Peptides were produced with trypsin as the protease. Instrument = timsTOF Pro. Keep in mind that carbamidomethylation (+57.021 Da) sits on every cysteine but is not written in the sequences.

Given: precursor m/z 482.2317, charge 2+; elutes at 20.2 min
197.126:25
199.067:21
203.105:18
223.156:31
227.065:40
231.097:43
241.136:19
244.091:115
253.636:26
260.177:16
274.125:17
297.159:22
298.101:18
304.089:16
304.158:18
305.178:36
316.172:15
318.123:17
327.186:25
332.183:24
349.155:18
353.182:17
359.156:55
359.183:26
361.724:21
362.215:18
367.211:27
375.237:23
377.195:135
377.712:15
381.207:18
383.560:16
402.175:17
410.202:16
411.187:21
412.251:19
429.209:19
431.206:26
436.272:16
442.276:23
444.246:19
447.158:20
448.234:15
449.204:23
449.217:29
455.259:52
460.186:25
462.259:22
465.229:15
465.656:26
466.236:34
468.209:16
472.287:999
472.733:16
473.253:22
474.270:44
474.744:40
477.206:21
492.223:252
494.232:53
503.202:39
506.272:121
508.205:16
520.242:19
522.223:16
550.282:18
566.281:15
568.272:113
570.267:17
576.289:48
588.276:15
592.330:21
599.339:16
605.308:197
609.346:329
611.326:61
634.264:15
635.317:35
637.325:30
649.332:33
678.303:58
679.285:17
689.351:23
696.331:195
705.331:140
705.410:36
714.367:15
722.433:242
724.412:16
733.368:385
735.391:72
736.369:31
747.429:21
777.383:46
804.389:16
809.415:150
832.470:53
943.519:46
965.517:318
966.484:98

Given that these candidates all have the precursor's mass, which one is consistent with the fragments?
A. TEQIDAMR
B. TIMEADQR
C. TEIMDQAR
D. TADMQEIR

A, namely TEQIDAMR. Matching the b and y ions to the spectrum gives 6 for A, 0 for B, 2 for C and 0 for D.

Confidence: fairly confident
Fragment ions:
* 203.105 = a2
* 231.097 = b2
* 359.156 = b3
* 359.183 = y3-H2O
* 377.195 = y3
* 492.223 = y4
* 588.276 = y5-NH3
* 605.308 = y5
* 733.368 = y6